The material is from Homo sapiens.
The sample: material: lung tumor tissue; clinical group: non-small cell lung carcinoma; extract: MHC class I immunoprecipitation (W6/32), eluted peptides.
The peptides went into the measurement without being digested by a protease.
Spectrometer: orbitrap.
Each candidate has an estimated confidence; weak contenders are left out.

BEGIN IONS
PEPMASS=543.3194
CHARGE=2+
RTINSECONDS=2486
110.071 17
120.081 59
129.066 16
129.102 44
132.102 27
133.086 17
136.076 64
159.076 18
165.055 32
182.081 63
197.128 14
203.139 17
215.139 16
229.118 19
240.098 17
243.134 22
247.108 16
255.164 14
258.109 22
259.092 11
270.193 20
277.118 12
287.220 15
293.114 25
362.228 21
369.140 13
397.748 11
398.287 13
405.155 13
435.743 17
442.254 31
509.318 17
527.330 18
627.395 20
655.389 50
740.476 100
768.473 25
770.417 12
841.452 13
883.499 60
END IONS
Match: RLKEQLDAL (99%)
Modified residues: none
Calculated mass: 1084.6241 Da
Error: +0.2 ppm
Protein: Intersectin-2 (ITSN2, Q9NZM3)
Protein's organism: Homo sapiens
Labelled peaks:
132.102,y1
203.139,y2
255.164,b4-H2O 2+
270.193,b2
398.287,b3
442.254,b7 2+
509.318,b4-H2O
527.330,b4
627.395,a5
655.389,b5
740.476,a6
768.473,b6
883.499,b7